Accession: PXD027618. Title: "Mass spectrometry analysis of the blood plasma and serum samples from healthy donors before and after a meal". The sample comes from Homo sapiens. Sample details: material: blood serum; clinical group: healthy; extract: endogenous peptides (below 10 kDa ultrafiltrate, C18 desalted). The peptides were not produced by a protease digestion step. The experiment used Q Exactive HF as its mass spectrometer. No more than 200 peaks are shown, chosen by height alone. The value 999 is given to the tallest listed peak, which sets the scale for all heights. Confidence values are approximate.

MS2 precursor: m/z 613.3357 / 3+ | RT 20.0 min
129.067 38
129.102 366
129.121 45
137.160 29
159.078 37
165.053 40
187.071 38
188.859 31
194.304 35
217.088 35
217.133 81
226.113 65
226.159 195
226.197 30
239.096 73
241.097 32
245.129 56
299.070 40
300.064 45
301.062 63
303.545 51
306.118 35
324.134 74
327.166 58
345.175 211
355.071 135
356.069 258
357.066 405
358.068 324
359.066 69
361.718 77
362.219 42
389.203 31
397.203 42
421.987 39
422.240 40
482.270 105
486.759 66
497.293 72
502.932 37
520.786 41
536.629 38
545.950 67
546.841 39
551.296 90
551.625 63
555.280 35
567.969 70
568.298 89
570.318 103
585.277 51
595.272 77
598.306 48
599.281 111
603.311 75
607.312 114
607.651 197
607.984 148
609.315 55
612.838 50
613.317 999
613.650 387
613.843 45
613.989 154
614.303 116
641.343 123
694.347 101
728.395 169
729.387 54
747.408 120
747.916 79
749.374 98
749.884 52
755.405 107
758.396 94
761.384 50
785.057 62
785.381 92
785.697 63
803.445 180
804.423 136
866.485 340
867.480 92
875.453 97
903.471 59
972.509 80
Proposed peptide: SGPVRSGPKPFSAPKPQT
Confidence: 90%
Modified residues: none
Monoisotopic mass: 1836.9846 Da
Mass error: +0.3 ppm
Backbone bonds with an ion: 7 of 17
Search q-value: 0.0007
Species: Homo sapiens
Precursor neutral mass: 1836.985 Da
Residues the ladder does not order: S1-R5, S6-G7, P8-K9, S12-A13, P14-K15, P16-T18
Ions assigned: 345.175 y3+, 570.318 y5+, 728.395 y7+, 875.453 y8+, 972.509 y9+, 486.759 y9++, 497.293 b5+, 641.343 b7+, 866.485 b9+, 482.270 b10++, 747.408 b15++, 327.166 y3-H2O+, 607.312 precursor-H2O+++, 607.651 precursor-NH3+++, 607.984 precursor-NH3+++ isotope, 729.387 y7+ isotope, 747.916 b15++ isotope, 867.480 b9+ isotope